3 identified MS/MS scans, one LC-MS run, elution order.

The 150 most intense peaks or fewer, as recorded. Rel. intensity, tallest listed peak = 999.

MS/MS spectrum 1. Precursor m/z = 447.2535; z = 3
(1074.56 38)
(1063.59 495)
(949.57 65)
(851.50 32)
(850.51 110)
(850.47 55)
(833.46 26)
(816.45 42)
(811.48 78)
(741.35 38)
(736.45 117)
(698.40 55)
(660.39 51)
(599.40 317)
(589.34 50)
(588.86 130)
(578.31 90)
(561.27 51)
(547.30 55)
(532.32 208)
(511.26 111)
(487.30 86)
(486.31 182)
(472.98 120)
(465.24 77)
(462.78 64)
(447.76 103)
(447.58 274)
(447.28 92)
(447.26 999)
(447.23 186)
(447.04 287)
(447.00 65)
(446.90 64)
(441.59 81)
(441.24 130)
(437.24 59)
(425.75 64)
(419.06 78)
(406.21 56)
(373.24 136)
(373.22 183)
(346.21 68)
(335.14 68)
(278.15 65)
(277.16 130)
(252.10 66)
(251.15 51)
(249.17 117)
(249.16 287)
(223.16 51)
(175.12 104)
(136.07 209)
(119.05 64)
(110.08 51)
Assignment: YINVNHILPTR [99%]
PTMs: none
Calculated monoisotopic mass: 1338.7408 Da
Bond coverage: 9 of 10
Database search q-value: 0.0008
Fragment matches: y1 = 175.12, y3 = 373.22, y4 = 486.31, y5 = 599.40, y6 = 736.45, y7 = 850.51, y7++ = 425.75, y8 = 949.57, y9 = 1063.59, y9++ = 532.32, y10++ = 588.86, b2 = 277.16, y7-NH3 = 833.46, a2 = 249.16, parent-NH3+++ = 441.59, parent+++ = 447.26, internal HI-CO = 223.16, internal HI = 251.15

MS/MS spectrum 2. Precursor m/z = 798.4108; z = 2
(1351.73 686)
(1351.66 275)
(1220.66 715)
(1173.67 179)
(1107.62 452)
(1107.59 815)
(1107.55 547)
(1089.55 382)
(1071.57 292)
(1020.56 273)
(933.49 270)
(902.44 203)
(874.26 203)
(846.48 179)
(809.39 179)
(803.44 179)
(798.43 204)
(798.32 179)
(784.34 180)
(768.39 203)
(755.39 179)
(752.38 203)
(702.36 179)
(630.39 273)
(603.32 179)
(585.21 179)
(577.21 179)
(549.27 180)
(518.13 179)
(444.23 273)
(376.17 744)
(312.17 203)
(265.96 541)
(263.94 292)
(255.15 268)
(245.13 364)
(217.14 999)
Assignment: MIMLSSSTDGTAILR [90%]
PTMs: none
Calculated monoisotopic mass: 1594.8059 Da
Bond coverage: 6 of 14
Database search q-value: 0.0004
Fragment matches: y6 = 630.39, y8 = 846.48, y9 = 933.49, y11 = 1107.55, y12 = 1220.66, y13 = 1351.66, b2 = 245.13, b3 = 376.17, y11-H2O = 1089.55, a2 = 217.14

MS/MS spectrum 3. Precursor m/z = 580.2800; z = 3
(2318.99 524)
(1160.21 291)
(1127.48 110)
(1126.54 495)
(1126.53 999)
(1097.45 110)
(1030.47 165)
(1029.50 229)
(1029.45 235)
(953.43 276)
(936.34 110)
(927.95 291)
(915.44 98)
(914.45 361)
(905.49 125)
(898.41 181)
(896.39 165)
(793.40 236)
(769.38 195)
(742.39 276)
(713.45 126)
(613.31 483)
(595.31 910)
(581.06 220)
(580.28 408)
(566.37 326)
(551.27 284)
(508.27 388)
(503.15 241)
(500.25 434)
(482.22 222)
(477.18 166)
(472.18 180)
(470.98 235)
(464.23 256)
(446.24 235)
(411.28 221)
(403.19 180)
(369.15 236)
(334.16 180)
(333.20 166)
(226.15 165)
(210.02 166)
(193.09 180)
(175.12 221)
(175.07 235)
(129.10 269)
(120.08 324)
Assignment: SDPSIIPDGDFSSFVR [90%]
PTMs: none
Calculated monoisotopic mass: 1737.8210 Da
Bond coverage: 7 of 15
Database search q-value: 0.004
Fragment matches: y1 = 175.12, y5 = 595.31, y6 = 742.39, y8 = 914.45, y9 = 1029.45, y10 = 1126.53, y15+++ = 551.27, b6 = 613.31, b4-H2O = 369.15, b5-H2O = 482.22, a2 = 175.07, parent+++ = 580.28, immonium F = 120.08

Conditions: Digested with trypsin.